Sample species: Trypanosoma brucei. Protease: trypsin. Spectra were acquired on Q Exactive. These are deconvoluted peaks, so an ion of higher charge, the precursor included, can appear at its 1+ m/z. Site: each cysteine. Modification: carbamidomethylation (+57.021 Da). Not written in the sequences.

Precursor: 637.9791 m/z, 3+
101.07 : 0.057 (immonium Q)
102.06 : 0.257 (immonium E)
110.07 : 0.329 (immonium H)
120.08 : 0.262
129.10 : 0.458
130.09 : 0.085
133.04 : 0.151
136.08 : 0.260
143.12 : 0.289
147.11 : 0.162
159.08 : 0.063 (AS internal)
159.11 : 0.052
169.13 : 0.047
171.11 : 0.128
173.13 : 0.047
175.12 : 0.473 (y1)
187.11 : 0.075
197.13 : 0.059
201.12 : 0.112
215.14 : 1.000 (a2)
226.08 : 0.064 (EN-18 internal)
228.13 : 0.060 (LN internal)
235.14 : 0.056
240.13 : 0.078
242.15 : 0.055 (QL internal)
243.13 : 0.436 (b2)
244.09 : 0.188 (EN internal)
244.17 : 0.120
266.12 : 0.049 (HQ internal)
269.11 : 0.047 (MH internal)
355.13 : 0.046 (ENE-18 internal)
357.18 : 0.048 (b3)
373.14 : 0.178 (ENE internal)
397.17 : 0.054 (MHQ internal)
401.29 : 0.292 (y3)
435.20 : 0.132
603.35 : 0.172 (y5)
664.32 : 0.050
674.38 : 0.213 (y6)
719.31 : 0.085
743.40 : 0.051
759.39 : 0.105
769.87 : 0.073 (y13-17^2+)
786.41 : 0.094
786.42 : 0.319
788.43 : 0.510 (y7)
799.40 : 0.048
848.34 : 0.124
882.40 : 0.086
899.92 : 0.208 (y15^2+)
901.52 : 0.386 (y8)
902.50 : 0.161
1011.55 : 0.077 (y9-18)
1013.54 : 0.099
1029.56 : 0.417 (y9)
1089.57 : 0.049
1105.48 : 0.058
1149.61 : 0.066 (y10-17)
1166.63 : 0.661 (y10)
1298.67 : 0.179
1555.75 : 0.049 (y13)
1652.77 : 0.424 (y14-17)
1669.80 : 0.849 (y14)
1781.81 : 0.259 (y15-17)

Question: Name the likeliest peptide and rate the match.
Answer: LENEEMHQLNASDLLR
Est. probability: 99%

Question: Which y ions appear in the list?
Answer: y1, y3, y5, y6, y7, y8, y9, y10, y13, y14 and y15.